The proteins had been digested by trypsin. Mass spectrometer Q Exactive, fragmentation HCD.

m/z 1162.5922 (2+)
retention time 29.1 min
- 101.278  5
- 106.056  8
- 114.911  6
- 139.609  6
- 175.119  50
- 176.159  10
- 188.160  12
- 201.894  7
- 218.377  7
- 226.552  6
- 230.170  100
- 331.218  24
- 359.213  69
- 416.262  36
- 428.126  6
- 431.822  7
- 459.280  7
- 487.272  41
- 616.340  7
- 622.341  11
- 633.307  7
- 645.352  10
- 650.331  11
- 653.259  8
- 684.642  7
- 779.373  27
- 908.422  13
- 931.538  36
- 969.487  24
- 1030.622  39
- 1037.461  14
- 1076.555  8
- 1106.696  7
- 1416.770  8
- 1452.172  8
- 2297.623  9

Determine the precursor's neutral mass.
Applying (m/z − 1.00728) × 2 yields 2323.170 Da.

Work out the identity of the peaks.
175.119 y1 +R
416.262 y3 +LQ
616.340 y5 +AE
1030.622 y7 +GK[+229.1629]
1416.770 y10 +EQE
359.213 b1 +[+229.1629]-E
487.272 b2 +Q
650.331 b3 +Y
779.373 b4 +E
908.422 b5 +E
1037.461 b6 +E
633.307 b3-17
331.218 a1
459.280 a2
622.341 a3
230.170 cleaved tag

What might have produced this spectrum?
[+229.1629]-EQYEEEQEGK[+229.1629]AELQR (near certain, 99%)

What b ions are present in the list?
b1, b2, b3, b4, b5 and b6.

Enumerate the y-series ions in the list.
y1, y3, y5, y7 and y10.